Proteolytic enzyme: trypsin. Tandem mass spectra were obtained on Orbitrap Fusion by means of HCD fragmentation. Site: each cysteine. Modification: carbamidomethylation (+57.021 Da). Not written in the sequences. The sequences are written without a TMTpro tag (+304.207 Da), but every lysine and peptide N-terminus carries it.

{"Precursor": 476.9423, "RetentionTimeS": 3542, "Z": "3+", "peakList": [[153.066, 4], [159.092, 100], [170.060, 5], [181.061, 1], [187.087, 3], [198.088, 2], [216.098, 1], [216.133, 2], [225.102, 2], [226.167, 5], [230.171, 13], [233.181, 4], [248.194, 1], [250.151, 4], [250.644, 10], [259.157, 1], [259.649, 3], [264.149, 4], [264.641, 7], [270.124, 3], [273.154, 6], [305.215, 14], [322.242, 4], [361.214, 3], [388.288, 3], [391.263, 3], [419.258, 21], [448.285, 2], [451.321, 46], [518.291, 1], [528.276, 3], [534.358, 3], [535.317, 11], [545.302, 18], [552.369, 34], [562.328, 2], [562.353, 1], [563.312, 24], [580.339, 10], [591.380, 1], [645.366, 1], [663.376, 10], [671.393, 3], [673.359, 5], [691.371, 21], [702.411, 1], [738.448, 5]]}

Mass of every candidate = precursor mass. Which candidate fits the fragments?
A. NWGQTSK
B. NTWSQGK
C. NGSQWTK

C, namely NGSQWTK.

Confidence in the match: 90%
Fragment annotation:
imm W	159.092
y1	451.321
y2	552.369
b3	563.312
b4	691.371
b1	419.258
b3-H2O	545.302
cleaved tag	305.215
a3	535.317
a4	663.376
y3	738.448
y1++	226.167
b4-H2O	673.359
y3-NH3++	361.214
a1	391.263
y2-H2O	534.358
a2	448.285
SQ-H2O internal	198.088
SQ internal	216.098